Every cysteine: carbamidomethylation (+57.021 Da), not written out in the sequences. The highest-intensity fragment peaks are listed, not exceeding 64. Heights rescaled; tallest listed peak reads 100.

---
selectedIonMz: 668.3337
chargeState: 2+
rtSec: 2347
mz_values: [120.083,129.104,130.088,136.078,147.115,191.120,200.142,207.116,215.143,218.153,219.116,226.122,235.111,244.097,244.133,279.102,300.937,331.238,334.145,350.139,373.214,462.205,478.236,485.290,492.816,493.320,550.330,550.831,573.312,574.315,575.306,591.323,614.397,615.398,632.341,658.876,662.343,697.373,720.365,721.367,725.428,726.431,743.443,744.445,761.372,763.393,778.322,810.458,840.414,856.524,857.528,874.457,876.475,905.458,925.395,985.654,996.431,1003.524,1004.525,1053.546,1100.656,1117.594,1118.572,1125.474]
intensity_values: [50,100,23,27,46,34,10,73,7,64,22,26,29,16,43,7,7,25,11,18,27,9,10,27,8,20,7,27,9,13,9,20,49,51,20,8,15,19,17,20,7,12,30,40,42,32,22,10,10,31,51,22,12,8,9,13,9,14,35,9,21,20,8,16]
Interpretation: AFDQIEM(ox)PVNR, very likely
Mods: oxidation on M7
Elemental formula: C57H90N16O19S
Calculated mass: 1334.6289 Da
Precursor error: +17.9 ppm
Share of listed intensity explained: 17%
Backbone bonds with an ion: 5 of 10
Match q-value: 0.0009
Protein match: Pitrilysin family protein (RAK27_06500, A0AAW9K7N5)
Organism: Carnobacterium maltaromaticum
Fragment ions:
m/z 120.083: imm. F
m/z 191.120: a2
m/z 219.116: b2
m/z 334.145: b3
m/z 462.205: b4
m/z 485.290: y4
m/z 697.373: y6-CH4SO
m/z 761.372: y6
m/z 810.458: y7-CH4SO
m/z 874.457: y7
m/z 1053.546: y9-CH4SO
Looks chimeric with: AYDKLEPSVIAK (2+, m/z 667.38): y1 147.115, y2 218.153, b2 235.111, y3 331.238, b3 350.139, b4 478.236, b5 591.323, y6 614.397, b6 720.365, y7 743.443, y8 856.524, b9 1003.524

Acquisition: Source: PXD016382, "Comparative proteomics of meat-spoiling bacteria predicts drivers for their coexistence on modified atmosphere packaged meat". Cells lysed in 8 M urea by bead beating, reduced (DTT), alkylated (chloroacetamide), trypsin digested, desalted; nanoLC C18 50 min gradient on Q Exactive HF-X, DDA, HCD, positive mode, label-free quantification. Sample conditions: material: bacterial cells; medium: meat simulation medium; time: exponential growth phase. Protease used: trypsin. Tandem mass spectra were obtained on Q Exactive HF-X by means of HCD fragmentation.